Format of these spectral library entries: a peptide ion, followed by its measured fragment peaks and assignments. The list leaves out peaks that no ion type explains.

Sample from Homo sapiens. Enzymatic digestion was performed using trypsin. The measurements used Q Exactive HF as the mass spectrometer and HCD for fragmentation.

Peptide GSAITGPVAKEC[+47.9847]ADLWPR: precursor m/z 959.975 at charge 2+
(175.12) 12 [y(1)+]
(198.09) 10 [b(3)-H2O+]
(215.14) 2 [int(IT)]
(216.10) 4 [b(3)+]
(255.14) 3 [y(2)-NH3+]
(272.17) 100 [y(2)+]
(301.19) 3 [a(4)+]
(325.19) 2 [int(GPVA)]
(329.18) 2 [b(4)+]
(412.22) 2 [b(5)-H2O+]
(430.23) 2 [b(5)+]
(458.25) 62 [y(3)+]
(469.24) 2 [b(6)-H2O+]
(571.34) 15 [y(4)+]
(665.36) 3 [b(8)-H2O+]
(683.37) 4 [b(8)+]
(686.36) 18 [y(5)+]
(716.85) 2 [y(12)++]
(736.40) 2 [b(9)-H2O+]
(754.41) 2 [b(9)+]
(757.40) 11 [y(6)+]
(882.50) 2 [b(10)+]
(951.47) 2 [precursor-NH3++]
(1011.55) 5 [b(11)+]
(1165.54) 6 [y(9)+]
(1218.56) 2 [y(10)-H2O+]
(1236.57) 6 [y(10)+]
(1348.62) 2 [b(14)+]
(1432.69) 5 [y(12)+]
(1461.70) 2 [b(15)+]
(1489.72) 5 [y(13)+]
(1590.74) 3 [y(14)+]
(1591.75) 4 [y(14)+ M+1]
(1647.79) 2 [b(16)+]
ID confidence: strong, 90%

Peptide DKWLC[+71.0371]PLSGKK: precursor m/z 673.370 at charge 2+
(129.10) 100 [y(1)-H2O+]
(130.09) 23 [y(1)-NH3+]
(147.11) 54 [y(1)+]
(159.09) 10 [imm. W]
(226.12) 38 [b(2)-H2O+]
(244.13) 28 [b(2)+]
(430.21) 20 [b(3)+]
(483.29) 9 [int(PLSGK)]
(543.30) 16 [b(4)+]
(629.40) 42 [y(6)+]
(717.34) 8 [b(5)+]
(803.45) 46 [y(7)+]
(916.53) 42 [y(8)+]
(1102.61) 41 [y(9)+]
ID confidence: strong, 90%